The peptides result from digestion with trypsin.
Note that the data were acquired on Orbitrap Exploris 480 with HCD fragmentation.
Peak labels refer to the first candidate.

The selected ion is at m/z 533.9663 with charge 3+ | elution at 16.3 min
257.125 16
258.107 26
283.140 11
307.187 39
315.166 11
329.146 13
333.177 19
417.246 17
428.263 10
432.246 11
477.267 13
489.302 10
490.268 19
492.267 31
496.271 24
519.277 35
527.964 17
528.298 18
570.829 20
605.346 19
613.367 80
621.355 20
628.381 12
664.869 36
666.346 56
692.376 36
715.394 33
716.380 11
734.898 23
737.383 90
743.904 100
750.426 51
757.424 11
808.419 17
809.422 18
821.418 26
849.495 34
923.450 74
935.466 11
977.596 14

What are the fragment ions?
417.246 [y3]; 613.367 [y5]; 307.187 [y5 2+]; 750.426 [y6]; 849.495 [y7]; 977.596 [y8]; 489.302 [y8 2+]; 570.829 [y9 2+]; 621.355 [y10 2+]; 664.869 [y11 2+]; 715.394 [y12 2+]; 477.267 [y12 3+]; 743.904 [y13 2+]; 496.271 [y13 3+]; 734.898 [y13-H2O 2+]; 527.964 [parent-H2O 3+]; 528.298 [parent-H2O 3+ isotope]

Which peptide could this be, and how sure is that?
IGTSTYKVHPVLER
Posterior probability: 99%
Likely also present: AANAAFSVEGK (2+, m/z 532.77): 257.125 [b3]; 333.177 [y3]; 432.246 [y4]; 519.277 [y5]; 666.346 [y6]; 737.383 [y7]; 808.419 [y8]